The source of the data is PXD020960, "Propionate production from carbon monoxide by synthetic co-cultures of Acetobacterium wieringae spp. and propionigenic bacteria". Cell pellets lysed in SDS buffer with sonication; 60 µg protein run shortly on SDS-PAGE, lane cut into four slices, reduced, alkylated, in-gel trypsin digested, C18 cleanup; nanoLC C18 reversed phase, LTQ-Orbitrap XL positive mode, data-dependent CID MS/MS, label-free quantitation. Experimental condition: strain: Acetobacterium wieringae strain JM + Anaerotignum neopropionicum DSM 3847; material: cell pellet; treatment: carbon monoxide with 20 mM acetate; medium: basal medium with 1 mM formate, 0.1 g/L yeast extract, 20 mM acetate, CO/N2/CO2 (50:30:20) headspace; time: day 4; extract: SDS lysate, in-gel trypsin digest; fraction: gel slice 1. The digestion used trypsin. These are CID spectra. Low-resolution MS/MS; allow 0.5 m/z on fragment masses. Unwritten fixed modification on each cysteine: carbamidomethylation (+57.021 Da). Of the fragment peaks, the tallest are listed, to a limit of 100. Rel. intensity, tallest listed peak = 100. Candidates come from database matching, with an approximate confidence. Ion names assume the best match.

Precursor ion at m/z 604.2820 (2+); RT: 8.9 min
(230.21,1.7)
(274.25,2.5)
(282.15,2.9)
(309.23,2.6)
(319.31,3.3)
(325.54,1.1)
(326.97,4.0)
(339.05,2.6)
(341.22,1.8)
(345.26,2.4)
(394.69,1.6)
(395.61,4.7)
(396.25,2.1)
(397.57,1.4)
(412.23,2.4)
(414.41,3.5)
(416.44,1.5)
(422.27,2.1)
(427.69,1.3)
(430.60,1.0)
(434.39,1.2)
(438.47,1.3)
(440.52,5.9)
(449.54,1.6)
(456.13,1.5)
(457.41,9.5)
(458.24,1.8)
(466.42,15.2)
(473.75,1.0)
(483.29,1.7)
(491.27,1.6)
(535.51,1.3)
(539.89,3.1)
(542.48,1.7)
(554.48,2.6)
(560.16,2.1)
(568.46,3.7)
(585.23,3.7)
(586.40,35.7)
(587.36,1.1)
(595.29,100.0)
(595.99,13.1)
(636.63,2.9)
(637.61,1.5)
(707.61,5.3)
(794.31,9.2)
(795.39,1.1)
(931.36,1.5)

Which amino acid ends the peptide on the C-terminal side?
K (lysine).

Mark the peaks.
319.31  y3+ +ATK
636.63  y6+ +TSE
707.61  y7+ +A
794.31  y8+ +S
466.42  y9++ +H
539.89  y10++ +F
414.41  b3+ +EFH
457.41  y9-H2O++
396.25  b3-H2O+
554.48  b5-H2O+
595.29  parent-H2O++
637.61  y6+ M+1
795.39  y8+ M+1

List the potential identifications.
EFHSATSEATK - confident, 99%

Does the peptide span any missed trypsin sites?
No, none.

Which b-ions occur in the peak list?
b3.

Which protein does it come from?
Pyruvate carboxylase (FXB42_08135, A0A5D0WNG0, Acetobacterium wieringae), residues 195 to 205 (shared; other genes: 2).

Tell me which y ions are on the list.
y3, y6, y7, y8, y9 and y10.